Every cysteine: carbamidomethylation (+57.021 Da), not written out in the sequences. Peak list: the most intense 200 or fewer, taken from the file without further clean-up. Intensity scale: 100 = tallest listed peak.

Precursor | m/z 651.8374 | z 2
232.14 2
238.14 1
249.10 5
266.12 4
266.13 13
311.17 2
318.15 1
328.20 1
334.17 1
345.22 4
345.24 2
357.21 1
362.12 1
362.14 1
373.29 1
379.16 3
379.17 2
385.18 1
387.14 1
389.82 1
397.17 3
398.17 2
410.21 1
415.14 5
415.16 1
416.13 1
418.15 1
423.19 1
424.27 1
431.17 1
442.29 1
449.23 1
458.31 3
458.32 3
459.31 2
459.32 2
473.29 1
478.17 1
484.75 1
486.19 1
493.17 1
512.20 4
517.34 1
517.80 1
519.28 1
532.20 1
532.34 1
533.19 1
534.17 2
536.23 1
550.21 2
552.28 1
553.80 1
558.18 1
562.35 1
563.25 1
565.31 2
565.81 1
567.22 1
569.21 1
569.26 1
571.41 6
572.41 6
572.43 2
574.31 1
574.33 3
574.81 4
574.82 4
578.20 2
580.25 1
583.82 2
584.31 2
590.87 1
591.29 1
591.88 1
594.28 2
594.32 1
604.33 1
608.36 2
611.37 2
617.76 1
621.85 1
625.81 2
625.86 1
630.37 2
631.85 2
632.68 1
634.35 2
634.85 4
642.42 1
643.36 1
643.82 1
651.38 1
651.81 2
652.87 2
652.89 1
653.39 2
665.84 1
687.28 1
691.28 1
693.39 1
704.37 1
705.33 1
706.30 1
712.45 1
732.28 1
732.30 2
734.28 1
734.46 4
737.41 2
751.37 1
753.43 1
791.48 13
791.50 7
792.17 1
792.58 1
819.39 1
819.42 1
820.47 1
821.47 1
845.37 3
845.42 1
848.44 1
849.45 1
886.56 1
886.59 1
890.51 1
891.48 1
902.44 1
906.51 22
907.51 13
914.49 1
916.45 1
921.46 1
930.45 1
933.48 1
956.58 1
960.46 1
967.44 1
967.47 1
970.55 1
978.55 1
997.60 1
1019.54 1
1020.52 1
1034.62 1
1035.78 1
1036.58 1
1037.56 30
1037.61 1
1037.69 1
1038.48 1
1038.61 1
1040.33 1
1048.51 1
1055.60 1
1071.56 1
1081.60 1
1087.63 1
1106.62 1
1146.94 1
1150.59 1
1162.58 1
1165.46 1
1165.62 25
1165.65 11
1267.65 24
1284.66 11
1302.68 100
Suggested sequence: HQMDGYLLLGR
Match probability: 0.99
Competing matches: none in contention
Monoisotopic mass: 1301.6550 Da | Share of listed intensity explained: 33% | Bond coverage: 9 of 10 | Precursor neutral mass: 1301.660 Da
Identified fragments: 232.14 y(2); 238.14 a(2); 249.10 b(2)-NH3; 266.13 b(2); 328.20 y(3)-NH3; 345.22 y(3); 379.16 b(3)-H2O; 397.17 b(3); 423.19 b(7)++; 458.31 y(4); 512.20 b(4); 519.28 y(9)++; 569.21 b(5); 574.31 y(10)-H2O++; 574.81 y(10)-NH3++; 732.28 b(6); 734.46 y(6); 791.48 y(7); 845.37 b(7); 906.51 y(8); 907.51 y(8) isotope; 1019.54 y(9)-H2O; 1020.52 y(9)-NH3; 1037.56 y(9); 1165.62 y(10)

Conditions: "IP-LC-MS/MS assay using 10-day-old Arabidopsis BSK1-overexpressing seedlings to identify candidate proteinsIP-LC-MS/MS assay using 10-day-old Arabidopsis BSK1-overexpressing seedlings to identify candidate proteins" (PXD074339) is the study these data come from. Source species: Arabidopsis thaliana. Conditions of this sample: material: seedlings; time: 10 days; extract: anti-GFP immunoprecipitation. Peptides were produced with trypsin as the protease. Mass spectrometer timsTOF Pro, fragmentation CID.